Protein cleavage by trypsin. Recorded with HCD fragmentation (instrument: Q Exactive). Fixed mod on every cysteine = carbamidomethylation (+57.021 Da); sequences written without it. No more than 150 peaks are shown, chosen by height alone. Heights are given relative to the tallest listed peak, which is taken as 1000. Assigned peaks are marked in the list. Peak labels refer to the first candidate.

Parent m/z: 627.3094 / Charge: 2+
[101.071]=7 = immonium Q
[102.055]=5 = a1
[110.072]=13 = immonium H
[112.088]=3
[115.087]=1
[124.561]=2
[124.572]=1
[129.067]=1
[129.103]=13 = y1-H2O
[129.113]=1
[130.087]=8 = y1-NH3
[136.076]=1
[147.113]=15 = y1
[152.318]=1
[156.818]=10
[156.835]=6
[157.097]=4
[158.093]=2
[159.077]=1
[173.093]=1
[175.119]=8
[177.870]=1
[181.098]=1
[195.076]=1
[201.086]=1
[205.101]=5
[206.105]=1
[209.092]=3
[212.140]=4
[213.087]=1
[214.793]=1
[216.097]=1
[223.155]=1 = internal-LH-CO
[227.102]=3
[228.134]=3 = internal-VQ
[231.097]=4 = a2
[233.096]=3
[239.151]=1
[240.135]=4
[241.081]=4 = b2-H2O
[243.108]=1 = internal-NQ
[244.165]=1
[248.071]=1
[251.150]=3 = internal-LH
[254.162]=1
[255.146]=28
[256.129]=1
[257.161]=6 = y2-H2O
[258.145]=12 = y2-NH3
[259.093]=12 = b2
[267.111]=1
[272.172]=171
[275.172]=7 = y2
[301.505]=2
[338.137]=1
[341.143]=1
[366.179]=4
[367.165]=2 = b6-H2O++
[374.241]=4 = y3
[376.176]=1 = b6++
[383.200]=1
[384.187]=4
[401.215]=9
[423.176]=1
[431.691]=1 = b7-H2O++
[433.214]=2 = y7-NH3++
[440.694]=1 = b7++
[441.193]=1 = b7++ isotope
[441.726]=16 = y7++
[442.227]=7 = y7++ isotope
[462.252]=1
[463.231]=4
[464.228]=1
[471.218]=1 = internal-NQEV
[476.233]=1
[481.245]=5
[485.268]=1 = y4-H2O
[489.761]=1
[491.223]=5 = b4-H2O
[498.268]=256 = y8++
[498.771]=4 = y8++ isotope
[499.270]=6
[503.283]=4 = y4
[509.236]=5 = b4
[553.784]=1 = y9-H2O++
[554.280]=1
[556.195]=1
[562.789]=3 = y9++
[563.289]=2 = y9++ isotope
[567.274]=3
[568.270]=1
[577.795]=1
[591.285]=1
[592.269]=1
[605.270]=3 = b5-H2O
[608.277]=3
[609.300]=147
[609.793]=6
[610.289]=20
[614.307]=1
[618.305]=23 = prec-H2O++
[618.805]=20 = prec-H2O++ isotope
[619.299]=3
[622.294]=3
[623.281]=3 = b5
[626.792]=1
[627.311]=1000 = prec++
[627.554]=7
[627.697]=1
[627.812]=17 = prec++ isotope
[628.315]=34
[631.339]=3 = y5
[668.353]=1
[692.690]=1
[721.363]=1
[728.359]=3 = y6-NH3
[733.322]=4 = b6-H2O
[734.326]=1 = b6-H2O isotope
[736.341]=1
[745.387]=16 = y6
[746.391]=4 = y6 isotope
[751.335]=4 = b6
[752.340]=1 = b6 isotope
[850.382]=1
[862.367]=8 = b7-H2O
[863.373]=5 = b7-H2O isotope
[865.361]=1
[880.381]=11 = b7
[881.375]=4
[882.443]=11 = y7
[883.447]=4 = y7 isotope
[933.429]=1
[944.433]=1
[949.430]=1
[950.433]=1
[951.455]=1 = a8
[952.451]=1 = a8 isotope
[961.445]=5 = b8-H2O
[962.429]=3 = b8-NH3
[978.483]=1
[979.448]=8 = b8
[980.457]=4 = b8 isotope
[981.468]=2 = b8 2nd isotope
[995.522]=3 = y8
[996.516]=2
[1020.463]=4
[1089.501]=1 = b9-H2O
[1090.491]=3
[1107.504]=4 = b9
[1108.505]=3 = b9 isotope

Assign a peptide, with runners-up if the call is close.
EELHNQEVQK (near certain)

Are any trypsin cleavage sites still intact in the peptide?
It has none.

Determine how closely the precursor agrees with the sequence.
Against the calculated m/z of 627.3097, the error is -0.4 ppm.

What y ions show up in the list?
y1, y2, y3, y4, y5, y6, y7, y8 and y9.